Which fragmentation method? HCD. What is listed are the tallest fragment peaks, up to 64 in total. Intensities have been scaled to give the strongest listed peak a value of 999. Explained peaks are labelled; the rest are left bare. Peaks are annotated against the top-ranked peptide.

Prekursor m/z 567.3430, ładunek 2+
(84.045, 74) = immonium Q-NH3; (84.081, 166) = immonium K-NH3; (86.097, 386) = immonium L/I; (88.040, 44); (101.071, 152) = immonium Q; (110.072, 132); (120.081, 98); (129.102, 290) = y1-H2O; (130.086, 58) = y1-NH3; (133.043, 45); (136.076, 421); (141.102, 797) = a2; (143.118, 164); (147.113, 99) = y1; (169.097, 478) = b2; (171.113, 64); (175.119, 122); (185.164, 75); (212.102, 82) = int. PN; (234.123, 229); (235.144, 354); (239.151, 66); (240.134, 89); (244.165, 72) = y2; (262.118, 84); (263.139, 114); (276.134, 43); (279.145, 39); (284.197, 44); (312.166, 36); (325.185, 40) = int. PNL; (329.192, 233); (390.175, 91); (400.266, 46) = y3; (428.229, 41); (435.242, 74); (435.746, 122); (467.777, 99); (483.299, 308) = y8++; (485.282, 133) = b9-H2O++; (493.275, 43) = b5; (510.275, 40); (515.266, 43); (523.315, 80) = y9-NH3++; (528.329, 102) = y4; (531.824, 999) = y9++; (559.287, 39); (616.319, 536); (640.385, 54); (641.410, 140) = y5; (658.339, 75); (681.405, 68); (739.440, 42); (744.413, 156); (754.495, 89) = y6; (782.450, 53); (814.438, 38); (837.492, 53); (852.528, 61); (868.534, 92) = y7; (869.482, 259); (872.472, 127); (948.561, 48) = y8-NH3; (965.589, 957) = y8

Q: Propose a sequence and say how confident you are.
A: APPNLIQRPK (secure)